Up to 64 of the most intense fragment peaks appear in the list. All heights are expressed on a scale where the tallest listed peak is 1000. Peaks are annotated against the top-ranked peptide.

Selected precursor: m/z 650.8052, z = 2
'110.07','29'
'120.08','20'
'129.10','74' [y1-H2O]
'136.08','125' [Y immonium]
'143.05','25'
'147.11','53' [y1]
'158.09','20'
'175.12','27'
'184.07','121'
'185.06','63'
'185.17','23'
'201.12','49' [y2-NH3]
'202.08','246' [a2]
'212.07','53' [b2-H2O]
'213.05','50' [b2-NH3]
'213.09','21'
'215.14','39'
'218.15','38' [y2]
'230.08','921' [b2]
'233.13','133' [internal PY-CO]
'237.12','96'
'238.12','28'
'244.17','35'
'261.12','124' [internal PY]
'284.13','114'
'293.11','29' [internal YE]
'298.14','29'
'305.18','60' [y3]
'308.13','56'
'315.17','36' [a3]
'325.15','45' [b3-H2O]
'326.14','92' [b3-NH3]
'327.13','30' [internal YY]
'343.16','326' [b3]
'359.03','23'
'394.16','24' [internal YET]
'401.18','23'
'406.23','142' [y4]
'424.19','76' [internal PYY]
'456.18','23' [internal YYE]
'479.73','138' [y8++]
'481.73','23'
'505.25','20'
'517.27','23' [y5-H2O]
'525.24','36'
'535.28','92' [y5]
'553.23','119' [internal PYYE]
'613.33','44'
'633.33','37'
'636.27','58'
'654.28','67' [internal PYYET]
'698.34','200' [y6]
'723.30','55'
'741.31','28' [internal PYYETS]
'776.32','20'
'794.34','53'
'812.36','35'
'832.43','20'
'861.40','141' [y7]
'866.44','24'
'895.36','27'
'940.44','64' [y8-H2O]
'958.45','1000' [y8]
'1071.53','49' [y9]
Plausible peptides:
1. NDIPYYETSAK (prob. 0.99)
Monoisotopic mass: 1299.5983 Da
Matched intensity: 79%
Bond coverage: 9 of 10
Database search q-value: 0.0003
Protein match: Ras-related protein Rab7 (Rab7, O76742)
Location: 147-157

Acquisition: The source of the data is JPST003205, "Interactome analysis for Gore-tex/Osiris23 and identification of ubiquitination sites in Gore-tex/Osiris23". Organism(s): Drosophila melanogaster. Recorded for this sample: strain: Schneider 2 (S2) cells; material: cultured cells; medium: Sf-900II serum-free medium. Digestion: trypsin.